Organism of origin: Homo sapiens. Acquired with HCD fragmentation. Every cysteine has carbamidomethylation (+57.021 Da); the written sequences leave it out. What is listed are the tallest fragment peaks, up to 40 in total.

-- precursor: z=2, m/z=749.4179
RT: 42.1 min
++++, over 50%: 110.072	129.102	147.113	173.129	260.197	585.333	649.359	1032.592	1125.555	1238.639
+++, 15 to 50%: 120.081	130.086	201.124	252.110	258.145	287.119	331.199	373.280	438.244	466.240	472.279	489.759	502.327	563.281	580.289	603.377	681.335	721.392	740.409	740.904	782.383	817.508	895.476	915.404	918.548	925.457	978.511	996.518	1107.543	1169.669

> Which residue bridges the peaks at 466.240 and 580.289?
The separation is 114.049, consistent with asparagine (N) at residue mass 114.043.

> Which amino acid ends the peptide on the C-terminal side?
Lysine, symbol K.

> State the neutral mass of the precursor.
(m/z − 1.00728) × 2 = 1496.821 Da.

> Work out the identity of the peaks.
| m/z | ion |
|---|---|
| 110.072 | immonium H |
| 129.102 | y1-H2O |
| 130.086 | y1-NH3 |
| 147.113 | y1 |
| 173.129 | a2 |
| 201.124 | b2 |
| 252.110 | internal HN |
| 258.145 | b3 |
| 260.197 | y2 |
| 373.280 | y3 |
| 438.244 | a5 |
| 466.240 | b5 |
| 489.759 | b10-H2O++ |
| 502.327 | y4 |
| 563.281 | b11++ |
| 580.289 | b6 |
| 585.333 | y10++ |
| 603.377 | y5 |
| 649.359 | y12++ |
| 681.335 | b7 |
| 740.409 | parent-H2O++ |
| 740.904 | parent-NH3++ |
| 782.383 | b8 |
| 817.508 | y7 |
| 895.476 | b9 |
| 918.548 | y8 |
| 978.511 | b10-H2O |
| 996.518 | b10 |
| 1032.592 | y9 |
| 1107.543 | b11-H2O |
| 1125.555 | b11 |
| 1169.669 | y10 |
| 1238.639 | b12 |

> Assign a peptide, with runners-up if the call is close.
- SLGAHNTTLTEILK | 99%

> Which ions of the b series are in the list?
b2, b3, b5, b6, b7, b8, b9, b10, b11 and b12.

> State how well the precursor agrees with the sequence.
The computed m/z is 749.4172; the error is therefore +0.9 ppm.

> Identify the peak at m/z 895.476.
m/z 895.476 is labelled b9, which refers to the first 9 residues (SLGAHNTTL), charge 1+.